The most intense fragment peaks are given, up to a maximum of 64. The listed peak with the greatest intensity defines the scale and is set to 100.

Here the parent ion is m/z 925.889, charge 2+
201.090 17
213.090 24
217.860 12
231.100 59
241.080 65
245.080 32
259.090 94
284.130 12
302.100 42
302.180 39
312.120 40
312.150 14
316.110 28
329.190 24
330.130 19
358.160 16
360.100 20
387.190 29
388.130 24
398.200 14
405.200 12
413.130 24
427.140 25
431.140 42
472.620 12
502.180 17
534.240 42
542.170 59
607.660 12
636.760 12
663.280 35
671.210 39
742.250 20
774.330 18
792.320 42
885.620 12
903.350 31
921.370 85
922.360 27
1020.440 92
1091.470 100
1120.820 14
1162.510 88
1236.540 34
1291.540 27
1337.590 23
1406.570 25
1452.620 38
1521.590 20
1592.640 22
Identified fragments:
405.200	y3+ +EEK
534.240	y4+ +E
663.280	y5+ +E
792.320	y6+ +E
921.370	y7+ +E
259.090	b2+ +EE
388.130	b3+ +E
387.190	y3-H2O+
774.330	y6-H2O+
903.350	y7-H2O+
241.080	b2-H2O+
231.100	a2+
431.140	internal-GDEE
Best candidate: EEEKNKGDEEEEEEK (prob. 0.85)
Calculated monoisotopic mass: 1849.7701 Da | Explained intensity: 34% | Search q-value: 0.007 | Protein: Calnexin (Canx, P35565) | Observed mass: 1849.763 Da

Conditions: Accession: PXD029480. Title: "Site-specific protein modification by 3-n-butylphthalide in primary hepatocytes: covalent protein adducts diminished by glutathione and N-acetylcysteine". Species: Rattus norvegicus. Digestion protease: trypsin. Tandem mass spectra were obtained on Q Exactive HF-X.